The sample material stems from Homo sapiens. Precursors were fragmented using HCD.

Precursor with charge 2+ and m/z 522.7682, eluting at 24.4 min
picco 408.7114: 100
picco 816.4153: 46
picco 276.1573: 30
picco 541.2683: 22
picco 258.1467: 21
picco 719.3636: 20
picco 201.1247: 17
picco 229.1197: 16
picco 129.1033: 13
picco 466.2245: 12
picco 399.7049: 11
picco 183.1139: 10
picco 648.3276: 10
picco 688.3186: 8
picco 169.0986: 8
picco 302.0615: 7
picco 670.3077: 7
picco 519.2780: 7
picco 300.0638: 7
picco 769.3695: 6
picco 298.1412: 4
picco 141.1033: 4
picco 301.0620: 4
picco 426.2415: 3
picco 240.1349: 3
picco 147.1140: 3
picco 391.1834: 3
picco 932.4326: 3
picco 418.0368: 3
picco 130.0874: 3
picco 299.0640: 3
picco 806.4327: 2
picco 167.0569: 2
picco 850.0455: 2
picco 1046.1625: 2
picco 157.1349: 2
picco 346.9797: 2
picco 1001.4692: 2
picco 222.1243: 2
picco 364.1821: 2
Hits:
* LDPAEKDEK, 0.99
Chemical formula: C44H73N11O18
Calculated monoisotopic mass: 1043.5135 Da
Matched intensity: 82%
Cleavages seen: 8 of 8
Observed mass: 1043.522 Da
Stretches of unproven order: none
Peak annotations:
picco 408.7114: 100 y7^2+
picco 816.4153: 46 y7
picco 276.1573: 30 y2
picco 541.2683: 22 internal PAEKD
picco 258.1467: 21 y2-H2O
picco 719.3636: 20 y6
picco 201.1247: 17 a2
picco 229.1197: 16 b2
picco 129.1033: 13 y1-H2O
picco 466.2245: 12 y8^2+
picco 399.7049: 11 y7-H2O^2+
picco 183.1139: 10 n/a
picco 648.3276: 10 y5
picco 688.3186: 8 n/a
picco 169.0986: 8 internal PA
picco 302.0615: 7 n/a
picco 670.3077: 7 internal PAEKDE
picco 519.2780: 7 y4
picco 300.0638: 7 n/a
picco 769.3695: 6 n/a
picco 298.1412: 4 internal PAE
picco 141.1033: 4 internal PA-CO
picco 301.0620: 4 n/a
picco 426.2415: 3 n/a
picco 240.1349: 3 n/a
picco 147.1140: 3 y1
picco 391.1834: 3 y3
picco 932.4326: 3 n/a
picco 418.0368: 3 n/a
picco 130.0874: 3 y1-NH3
picco 299.0640: 3 n/a
picco 806.4327: 2 n/a
picco 167.0569: 2 n/a
picco 850.0455: 2 n/a
picco 1046.1625: 2 n/a
picco 157.1349: 2 n/a
picco 346.9797: 2 n/a
picco 1001.4692: 2 n/a
picco 222.1243: 2 n/a
picco 364.1821: 2 n/a